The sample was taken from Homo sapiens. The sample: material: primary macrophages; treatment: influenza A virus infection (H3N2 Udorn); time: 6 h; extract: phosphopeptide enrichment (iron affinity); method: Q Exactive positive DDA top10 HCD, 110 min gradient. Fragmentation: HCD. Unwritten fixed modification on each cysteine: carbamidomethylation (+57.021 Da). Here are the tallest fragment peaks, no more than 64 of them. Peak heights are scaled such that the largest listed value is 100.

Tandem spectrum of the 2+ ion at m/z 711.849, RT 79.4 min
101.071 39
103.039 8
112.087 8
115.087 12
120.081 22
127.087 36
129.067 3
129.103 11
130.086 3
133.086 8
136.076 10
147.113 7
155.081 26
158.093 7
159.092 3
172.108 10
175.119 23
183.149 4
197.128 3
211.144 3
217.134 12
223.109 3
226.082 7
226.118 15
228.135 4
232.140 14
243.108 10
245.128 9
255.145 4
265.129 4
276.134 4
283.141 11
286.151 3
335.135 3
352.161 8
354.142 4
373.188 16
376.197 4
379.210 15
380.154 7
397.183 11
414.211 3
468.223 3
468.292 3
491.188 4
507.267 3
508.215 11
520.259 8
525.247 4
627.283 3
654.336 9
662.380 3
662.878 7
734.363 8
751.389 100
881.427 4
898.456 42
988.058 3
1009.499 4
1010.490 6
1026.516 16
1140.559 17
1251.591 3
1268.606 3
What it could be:
- GPQNQFPFQFGR | secure
Modified residues: none; Backbone bonds with an ion: 10 of 11; From protein: AT-rich interactive domain-containing protein 1A (ARID1A, O14497); Protein positions: 1450-1461
Ion assignments: 175.119 -> y1+ | 232.140 -> y2+ | 379.210 -> y3+ | 507.267 -> y4+ | 654.336 -> y5+ | 751.389 -> y6+ | 376.197 -> y6++ | 898.456 -> y7+ | 1026.516 -> y8+ | 1140.559 -> y9+ | 1268.606 -> y10+ | 155.081 -> b2+ | 283.141 -> b3+ | 397.183 -> b4+ | 525.247 -> b5+ | 158.093 -> y1-NH3+ | 734.363 -> y6-NH3+ | 881.427 -> y7-NH3+ | 1251.591 -> y10-NH3+ | 265.129 -> b3-H2O+ | 380.154 -> b4-NH3+ | 508.215 -> b5-NH3+ | 127.087 -> a2+ | 255.145 -> a3+ | 217.134 -> internal-FP-CO | 226.118 -> internal-PQ | 243.108 -> internal-QN | 245.128 -> internal-FP | 276.134 -> internal-QF | 373.188 -> internal-QFP | 468.223 -> internal-PQNQ | 520.259 -> internal-QFPF | 101.071 -> immonium Q | 112.087 -> immonium R-NH3 | 120.081 -> immonium F